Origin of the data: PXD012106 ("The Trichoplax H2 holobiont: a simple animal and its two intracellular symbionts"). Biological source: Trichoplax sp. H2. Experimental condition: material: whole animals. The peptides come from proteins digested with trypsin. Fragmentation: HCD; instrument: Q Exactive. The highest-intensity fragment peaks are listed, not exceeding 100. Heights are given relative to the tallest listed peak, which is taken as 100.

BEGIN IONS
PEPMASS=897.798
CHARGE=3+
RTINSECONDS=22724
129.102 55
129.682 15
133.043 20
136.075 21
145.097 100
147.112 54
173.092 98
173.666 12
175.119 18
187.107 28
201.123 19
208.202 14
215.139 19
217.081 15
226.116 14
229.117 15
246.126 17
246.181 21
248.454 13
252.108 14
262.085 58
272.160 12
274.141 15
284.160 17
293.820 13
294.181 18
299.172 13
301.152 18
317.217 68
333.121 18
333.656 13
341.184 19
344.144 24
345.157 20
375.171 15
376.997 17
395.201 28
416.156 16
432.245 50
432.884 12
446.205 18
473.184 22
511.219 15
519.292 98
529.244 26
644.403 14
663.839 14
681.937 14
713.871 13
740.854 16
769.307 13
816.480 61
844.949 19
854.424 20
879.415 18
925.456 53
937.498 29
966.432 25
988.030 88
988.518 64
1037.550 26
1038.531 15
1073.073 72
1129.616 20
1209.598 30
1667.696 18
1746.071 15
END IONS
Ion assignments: y_1-H2O 129.102, imm C(cam) 133.043, a_2 145.097, y_1 147.112, b_2 173.092, int(SV) 187.107, int(VT) 201.123, int(TL) 215.139, int(SE) 217.081, y_2 246.181, int(TC(cam)) 262.085, int(AVT) 272.160, b_3 274.141, int(NAL) 299.172, int(SVN) 301.152, y_3 317.217, int(ATC(cam)) 333.121, int(C(cam)LA) 345.157, int(TC(cam)L) 375.171, b_4-H2O 416.156, y_4 432.245, int(ATC(cam)L) 446.205, b_5-H2O 529.244, y_6 644.403, y_8 816.480, y_18²⁺ 937.498, y_19²⁺ 988.030, y_20²⁺ 1037.550, y_21²⁺ 1073.073, y_22²⁺ 1129.616
Matches:
- TATC(cam)LAVTSVNSEDKNALATLVDAVK (confident)
Theoretical neutral mass: 2690.3797 Da; Bond coverage: 13 of 25; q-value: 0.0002; Protein match: 60S ribosomal protein L7a (TRIADDRAFT_37190, B3RP05); Location: 197-222; Precursor neutral mass: 2690.372 Da; Residues the ladder does not order: T1-A2, S9-L18, A19-T20, L21-V22